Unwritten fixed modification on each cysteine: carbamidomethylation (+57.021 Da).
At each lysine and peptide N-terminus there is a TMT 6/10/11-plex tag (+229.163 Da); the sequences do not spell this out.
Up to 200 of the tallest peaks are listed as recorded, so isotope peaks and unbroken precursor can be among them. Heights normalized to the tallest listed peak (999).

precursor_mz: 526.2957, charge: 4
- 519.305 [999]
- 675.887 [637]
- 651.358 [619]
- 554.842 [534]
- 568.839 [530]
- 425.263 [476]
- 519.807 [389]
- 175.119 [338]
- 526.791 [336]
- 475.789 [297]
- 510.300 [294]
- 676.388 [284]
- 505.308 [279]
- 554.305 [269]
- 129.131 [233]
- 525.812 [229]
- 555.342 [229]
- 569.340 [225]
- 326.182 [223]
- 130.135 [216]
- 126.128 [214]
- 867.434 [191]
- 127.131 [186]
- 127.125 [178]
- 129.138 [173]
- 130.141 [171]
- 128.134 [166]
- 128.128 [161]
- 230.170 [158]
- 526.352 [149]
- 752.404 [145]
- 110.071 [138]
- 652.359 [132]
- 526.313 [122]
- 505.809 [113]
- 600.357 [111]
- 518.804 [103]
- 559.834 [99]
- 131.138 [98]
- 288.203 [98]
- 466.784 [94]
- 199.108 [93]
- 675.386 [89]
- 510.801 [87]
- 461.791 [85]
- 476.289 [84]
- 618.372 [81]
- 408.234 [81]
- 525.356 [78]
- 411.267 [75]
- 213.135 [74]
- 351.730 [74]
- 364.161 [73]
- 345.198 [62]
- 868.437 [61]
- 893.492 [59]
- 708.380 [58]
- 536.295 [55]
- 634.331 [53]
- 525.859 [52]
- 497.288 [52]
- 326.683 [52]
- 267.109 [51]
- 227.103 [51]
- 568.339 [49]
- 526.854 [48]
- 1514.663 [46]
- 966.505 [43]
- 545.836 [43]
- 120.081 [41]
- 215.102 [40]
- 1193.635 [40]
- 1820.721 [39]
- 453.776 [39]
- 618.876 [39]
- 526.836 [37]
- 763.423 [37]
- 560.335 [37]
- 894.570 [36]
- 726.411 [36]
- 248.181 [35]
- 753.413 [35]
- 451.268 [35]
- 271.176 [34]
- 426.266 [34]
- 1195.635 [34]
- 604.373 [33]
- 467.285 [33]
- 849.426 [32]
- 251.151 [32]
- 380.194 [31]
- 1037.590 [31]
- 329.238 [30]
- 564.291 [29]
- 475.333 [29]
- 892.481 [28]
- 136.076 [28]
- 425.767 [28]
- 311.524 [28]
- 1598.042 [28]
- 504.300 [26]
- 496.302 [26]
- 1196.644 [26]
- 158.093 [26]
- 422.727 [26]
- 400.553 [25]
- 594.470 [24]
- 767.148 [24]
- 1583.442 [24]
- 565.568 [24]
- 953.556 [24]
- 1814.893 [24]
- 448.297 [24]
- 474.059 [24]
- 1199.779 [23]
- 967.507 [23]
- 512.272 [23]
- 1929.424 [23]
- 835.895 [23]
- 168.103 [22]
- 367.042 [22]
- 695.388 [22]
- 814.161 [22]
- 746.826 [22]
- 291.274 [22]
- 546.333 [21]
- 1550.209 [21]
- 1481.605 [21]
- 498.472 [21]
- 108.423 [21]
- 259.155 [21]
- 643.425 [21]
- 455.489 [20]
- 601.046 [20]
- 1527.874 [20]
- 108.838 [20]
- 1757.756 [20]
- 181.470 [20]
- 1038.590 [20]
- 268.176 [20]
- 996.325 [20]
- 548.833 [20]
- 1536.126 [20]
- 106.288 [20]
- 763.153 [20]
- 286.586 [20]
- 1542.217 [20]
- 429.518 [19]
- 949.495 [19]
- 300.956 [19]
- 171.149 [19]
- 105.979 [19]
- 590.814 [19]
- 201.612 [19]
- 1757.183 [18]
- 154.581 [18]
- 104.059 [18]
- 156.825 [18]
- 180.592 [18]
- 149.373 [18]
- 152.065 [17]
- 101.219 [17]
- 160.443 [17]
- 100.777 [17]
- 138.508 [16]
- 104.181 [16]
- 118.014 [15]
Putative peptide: DKFTSVVDTPEHLR
Confidence: 99%
Could also be: none
Molecular formula: C88[13C]8H154N22[15N]2O28 | Monoisotopic mass: 2101.1573 Da | Intensity explained: 67% | Cleavages seen: 12 of 13 | Protein match: Nebulin (Neb, A0A571BF58) | Taxon: Mus musculus | Measured neutral mass: 2101.154 Da
What each peak is: 175.119 y1 | 288.203 y2 | 425.263 y3 | 213.135 y3^2 | 554.305 y4 | 651.358 y5 | 326.182 y5^2 | 752.404 y6 | 867.434 y7 | 966.505 y8 | 345.198 b1 | 351.730 b2^2 | 475.789 b4^2 | 519.305 b5^2 | 568.839 b6^2 | 618.372 b7^2 | 675.887 b8^2 | 726.411 b9^2 | 158.093 y1-NH3 | 271.176 y2-NH3 | 408.234 y3-NH3 | 536.295 y4-H2O | 634.331 y5-NH3 | 849.426 y7-H2O | 466.784 b4-H2O^2 | 510.300 b5-H2O^2 | 559.834 b6-H2O^2 | 199.108 int(TP) | 215.102 int(VD) | 227.103 int(PE) | 251.151 int(HL) | 267.109 int(EH) | 364.161 int(PEH) | 380.194 int(EHL) | 110.071 immonium H | 120.081 immonium F | 230.170 tag ion | 126.128 reporter | 127.125 reporter | 127.131 reporter | 128.128 reporter | 128.134 reporter | 129.131 reporter | 129.138 reporter | 130.135 reporter | 130.141 reporter | 131.138 reporter | 326.683 y5^2+i | 426.266 y3+i | 467.285 b4-H2O^2+i | 476.289 b4^2+i | 510.801 b5-H2O^2+i | 519.807 b5^2+i | 560.335 b6-H2O^2+i | 569.340 b6^2+i | 618.876 b7^2+i | 652.359 y5+i | 676.388 b8^2+i | 753.413 y6+i | 868.437 y7+i | 967.507 y8+i

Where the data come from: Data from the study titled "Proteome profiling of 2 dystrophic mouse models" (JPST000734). Origin (species): Mus musculus. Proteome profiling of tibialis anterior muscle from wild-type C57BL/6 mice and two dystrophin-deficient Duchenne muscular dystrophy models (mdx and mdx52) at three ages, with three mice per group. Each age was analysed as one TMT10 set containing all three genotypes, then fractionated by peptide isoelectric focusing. Sample details: strain: C57BL/6 background; material: tibialis anterior muscle; health: mixed: healthy and Duchenne muscular dystrophy models; time: 16 weeks of age; multiplexed genotypes: wild type, mdx, mdx52 (3 mice each). For digestion, trypsin was used. Instrument: Q Exactive (fragmentation by HCD).